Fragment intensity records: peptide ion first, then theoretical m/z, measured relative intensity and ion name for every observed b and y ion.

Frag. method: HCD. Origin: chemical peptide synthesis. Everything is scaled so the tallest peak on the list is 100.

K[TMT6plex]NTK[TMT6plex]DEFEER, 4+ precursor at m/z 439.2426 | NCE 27
[175.119, 44] [y1] [290.640, 16] [y4++] [304.162, 34] [y2] [349.218, 70] [b5+++]
[392.233, 50] [b6+++] [412.675, 11] [y6++] [433.204, 80] [y3] [441.255, 31] [b7+++]
[465.810, 100] [b4++] [484.270, 9] [b8+++] [523.324, 46] [b5++] [527.284, 23] [b9+++]
[580.273, 72] [y4] [587.845, 24] [b6++] [709.315, 23] [y5] [824.342, 26] [y6]

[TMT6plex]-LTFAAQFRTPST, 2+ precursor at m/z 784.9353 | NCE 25
[304.150, 42] [y3] [343.254, 100] [b1] [405.198, 17] [y4] [444.302, 41] [b2]
[561.299, 15] [y5] [582.840, 54] [b8++] [591.370, 29] [b3] [633.364, 54] [b9++]
[662.407, 33] [b4] [708.367, 16] [y6] [725.406, 39] [b11++] [733.445, 19] [b5]
[836.426, 11] [y7] [861.503, 25] [b6] [907.463, 15] [y8] [978.500, 19] [y9]
[1008.572, 5] [b7] [1125.569, 22] [y10] [1226.616, 46] [y11] [1265.720, 5] [b9]

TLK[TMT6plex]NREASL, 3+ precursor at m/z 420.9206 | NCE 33
[132.102, 53] [y1] [215.139, 16] [b2] [219.134, 35] [y2] [421.774, 14] [b5++]
[486.295, 43] [b6++] [521.814, 45] [b7++] [523.811, 100] [y7++] [565.330, 82] [b8++]
[580.353, 17] [y8++] [689.358, 28] [y6]

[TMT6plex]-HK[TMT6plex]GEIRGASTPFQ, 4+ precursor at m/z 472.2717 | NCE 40
[147.076, 100] [y1] [294.145, 3] [y2] [304.189, 1] [b4+++] [362.747, 4] [b2++]
[367.229, 6] [b1] [391.258, 1] [b3++] [393.917, 7] [b6+++] [412.924, 4] [b7+++]
[436.603, 7] [b8+++] [455.779, 21] [b4++] [465.614, 27] [b9+++] [499.296, 33] [b10+++]
[512.321, 6] [b5++] [531.647, 6] [b11+++] [590.372, 3] [b6++] [654.401, 3] [b8++]
[697.917, 7] [b9++] [748.441, 4] [b10++] [910.551, 1] [b4]

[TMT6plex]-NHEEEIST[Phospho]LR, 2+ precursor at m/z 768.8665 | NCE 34
[175.119, 81] [y1] [288.203, 100] [y2] [344.213, 43] [b1] [434.704, 42] [b5++]
[481.272, 23] [b2] [491.246, 15] [b6++] [610.315, 36] [b3] [739.357, 35] [b4]
[868.400, 59] [b5] [981.484, 40] [b6] [1068.516, 6] [b7]

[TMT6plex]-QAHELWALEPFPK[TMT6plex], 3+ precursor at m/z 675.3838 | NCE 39
[120.081, 5] [immonium F] [237.168, 6] [y2++] [283.666, 34] [b3++] [348.187, 71] [b4++]
[358.229, 11] [b1] [376.276, 20] [y1] [404.729, 33] [b5++] [429.266, 20] [b2]
[473.328, 100] [y2] [497.769, 7] [b6++] [533.288, 34] [b7++] [566.325, 21] [b3]
[589.830, 2] [b8++] [620.397, 9] [y3] [695.367, 32] [b4] [717.450, 22] [y4]
[808.451, 20] [b5] [846.492, 2] [y5] [994.531, 4] [b6] [1065.568, 3] [b7]

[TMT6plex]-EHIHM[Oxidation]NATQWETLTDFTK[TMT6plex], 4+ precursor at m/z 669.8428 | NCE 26
[312.700, 8] [y3++] [376.276, 71] [y1] [420.737, 8] [y5++] [477.323, 100] [y2]
[498.577, 13] [b10+++] [539.769, 8] [b7++] [541.591, 17] [b11+++] [575.273, 33] [b12+++]
[590.293, 10] [b8++] [609.356, 8] [b3] [624.392, 67] [y3] [646.651, 24] [b14+++]
[654.322, 94] [b9++] [684.993, 4] [b15+++] [739.419, 68] [y4] [746.415, 3] [b4]
[747.362, 44] [b10++] [767.698, 5] [b17+++] [811.883, 76] [b11++] [840.466, 78] [y5]
[862.407, 55] [b12++] [893.450, 6] [b5] [918.949, 12] [b13++] [953.551, 6] [y6]
[1026.986, 24] [b15++] [1054.598, 8] [y7]

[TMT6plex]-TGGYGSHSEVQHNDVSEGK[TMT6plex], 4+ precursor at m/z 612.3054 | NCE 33
[376.276, 4] [y1] [433.297, 26] [y2] [445.222, 7] [b7++] [488.738, 5] [b8++]
[490.571, 6] [b12+++] [528.585, 16] [b13+++] [553.259, 8] [b9++] [557.788, 5] [y8++]
[562.340, 18] [y3] [565.615, 2] [y13+++] [566.927, 100] [b14+++] [594.625, 4] [y14+++]
[599.950, 20] [b15+++] [602.793, 8] [b10++] [621.817, 1] [y9++] [628.961, 8] [b16+++]
[649.372, 55] [y4] [665.346, 4] [b5] [666.823, 17] [b11++] [671.352, 1] [y10++]
[671.975, 3] [b17+++] [735.352, 4] [b12++] [735.873, 5] [y11++] [748.440, 11] [y5]
[752.378, 10] [b6] [779.389, 9] [y12++] [792.374, 1] [b13++] [847.918, 1] [y13++]
[849.887, 5] [b14++] [863.467, 8] [y6] [899.421, 3] [b15++] [977.510, 4] [y7]

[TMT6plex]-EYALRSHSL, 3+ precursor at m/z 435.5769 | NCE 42
[110.071, 100] [immonium H] [132.102, 34] [y1] [219.134, 17] [y2] [356.193, 2] [y3]
[359.213, 71] [b1] [431.753, 53] [b5++] [475.269, 20] [b6++] [522.276, 52] [b2]
[543.798, 8] [b7++] [593.313, 50] [b3] [599.326, 4] [y5] [706.397, 16] [b4]
[712.410, 2] [y6] [783.447, 2] [y7] [946.510, 2] [y8] [949.530, 4] [b6]

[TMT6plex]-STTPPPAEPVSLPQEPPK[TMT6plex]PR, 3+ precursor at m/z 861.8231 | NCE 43
[175.119, 4] [y1] [272.172, 10] [y2] [317.202, 11] [b1] [363.745, 2] [y4++]
[412.271, 22] [y5++] [418.250, 24] [b2] [519.298, 100] [b3] [540.822, 2] [y7++]
[589.348, 14] [y8++] [616.350, 2] [b4] [713.403, 2] [b5] [726.482, 7] [y4]
[823.535, 84] [y5] [881.493, 9] [b7] [952.578, 4] [y6] [1010.536, 22] [b8]
[1080.636, 2] [y7] [1177.689, 41] [y8] [1290.773, 2] [y9] [1377.805, 8] [y10]
[1476.874, 2] [y11] [1573.926, 6] [y12]

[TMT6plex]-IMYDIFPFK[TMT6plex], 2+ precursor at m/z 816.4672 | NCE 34
[343.254, 59] [b1] [376.276, 77] [y1] [474.295, 70] [b2] [620.397, 100] [y3]
[637.358, 14] [b3] [752.385, 79] [b4] [767.465, 48] [y4] [865.469, 34] [b5]
[880.549, 37] [y5] [995.576, 12] [y6] [1012.538, 27] [b6] [1158.640, 15] [y7]
[1289.680, 15] [y8]

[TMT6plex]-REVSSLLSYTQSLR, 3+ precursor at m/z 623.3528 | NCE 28
[175.119, 21] [y1] [193.639, 2] [b1++] [258.161, 11] [b2++] [288.203, 4] [y2]
[302.674, 3] [y5++] [307.695, 3] [b3++] [351.211, 6] [b4++] [375.235, 10] [y3]
[384.206, 6] [y6++] [394.727, 17] [b5++] [427.722, 4] [y7++] [451.269, 50] [b6++]
[484.264, 5] [y8++] [503.294, 15] [y4] [507.811, 100] [b7++] [551.327, 50] [b8++]
[604.341, 39] [y5] [632.859, 18] [b9++] [683.382, 13] [b10++] [747.412, 7] [b11++]
[767.405, 21] [y6] [788.446, 3] [b5] [790.928, 7] [b12++] [854.437, 41] [y7]
[901.530, 9] [b6] [967.521, 12] [y8] [1014.615, 4] [b7] [1080.605, 1] [y9]
[1101.646, 2] [b8]